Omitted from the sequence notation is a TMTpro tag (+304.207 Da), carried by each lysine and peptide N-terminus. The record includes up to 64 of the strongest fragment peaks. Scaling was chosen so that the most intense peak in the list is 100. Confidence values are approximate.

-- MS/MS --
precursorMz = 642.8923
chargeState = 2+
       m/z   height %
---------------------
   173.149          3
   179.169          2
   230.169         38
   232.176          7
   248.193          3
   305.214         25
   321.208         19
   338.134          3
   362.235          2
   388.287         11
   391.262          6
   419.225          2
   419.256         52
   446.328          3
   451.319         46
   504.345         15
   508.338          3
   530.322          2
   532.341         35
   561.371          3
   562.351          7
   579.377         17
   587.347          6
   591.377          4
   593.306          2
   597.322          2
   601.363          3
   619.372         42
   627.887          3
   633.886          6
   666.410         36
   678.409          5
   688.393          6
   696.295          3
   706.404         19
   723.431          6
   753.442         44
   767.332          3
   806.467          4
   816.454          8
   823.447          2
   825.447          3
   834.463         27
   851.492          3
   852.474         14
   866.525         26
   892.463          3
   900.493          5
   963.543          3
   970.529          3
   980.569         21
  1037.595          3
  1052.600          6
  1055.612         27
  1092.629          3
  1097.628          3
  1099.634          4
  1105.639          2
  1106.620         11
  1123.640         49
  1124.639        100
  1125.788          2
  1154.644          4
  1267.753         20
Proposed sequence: GISGSAGK (98%)
Modifications: only the fixed ones | Backbone bonds with an ion: 6 of 7 | Protein: Guanine nucleotide-binding protein subunit beta-like protein 1 (Gnb1l, Q9EQ15) | Position in protein: 222-229 | Neutral mass: 1283.770 Da | Order not shown by the fragments: I2-S3
Peak assignments:
cleaved tag	305.214
b1	362.235
y1	451.319
y2	508.338
y3-H2O	561.371
b3	562.351
y3	579.377
a4	591.377
b4-H2O	601.363
b4	619.372
prec-H2O²⁺	633.886
y4	666.410
a5	678.409
b5-H2O	688.393
b5	706.404
y5	723.431
a7	806.467
b7-H2O	816.454
b7	834.463

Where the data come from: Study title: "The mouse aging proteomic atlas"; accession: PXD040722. The sample analysed here came from Mus musculus. The sample: strain: C57BL/6J; genotype: wild type; mixed in run: ages 6, 15, 24 and 30 months. Protease for the digest: trypsin. Data were collected on Orbitrap Fusion Lumos.